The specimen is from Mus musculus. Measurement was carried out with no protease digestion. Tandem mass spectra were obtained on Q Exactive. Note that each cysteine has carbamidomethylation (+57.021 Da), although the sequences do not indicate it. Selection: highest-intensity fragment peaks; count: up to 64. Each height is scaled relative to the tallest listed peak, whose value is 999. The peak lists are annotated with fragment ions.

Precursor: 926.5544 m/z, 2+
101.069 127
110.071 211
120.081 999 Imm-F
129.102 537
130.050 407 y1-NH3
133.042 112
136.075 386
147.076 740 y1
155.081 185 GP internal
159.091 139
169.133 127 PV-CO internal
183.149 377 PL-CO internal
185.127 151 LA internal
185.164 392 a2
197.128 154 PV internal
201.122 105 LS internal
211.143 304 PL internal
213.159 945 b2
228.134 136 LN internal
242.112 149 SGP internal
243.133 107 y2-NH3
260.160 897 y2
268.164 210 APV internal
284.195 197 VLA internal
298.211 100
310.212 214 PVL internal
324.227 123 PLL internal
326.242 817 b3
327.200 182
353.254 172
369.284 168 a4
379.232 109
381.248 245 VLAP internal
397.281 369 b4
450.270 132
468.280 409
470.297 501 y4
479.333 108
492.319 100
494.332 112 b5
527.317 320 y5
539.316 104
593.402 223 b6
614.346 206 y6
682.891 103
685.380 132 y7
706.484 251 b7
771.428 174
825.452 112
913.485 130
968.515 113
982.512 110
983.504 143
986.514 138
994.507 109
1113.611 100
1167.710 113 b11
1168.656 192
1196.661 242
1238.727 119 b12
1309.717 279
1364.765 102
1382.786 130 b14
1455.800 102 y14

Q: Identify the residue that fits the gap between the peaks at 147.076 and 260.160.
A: Gap of 113.084 observed, consistent with residue mass 113.084 for leucine or isoleucine (L/I).

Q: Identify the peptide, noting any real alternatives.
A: LVLAPVLSLNFASGPLLQ - almost certain, 99%

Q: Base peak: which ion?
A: Peak m/z 120.081 -> Imm-F: the immonium ion of phenylalanine.

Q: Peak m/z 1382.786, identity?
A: m/z 1382.786 is assigned as b14, that is, the first 14 residues (LVLAPVLSLNFASG), charge 1+.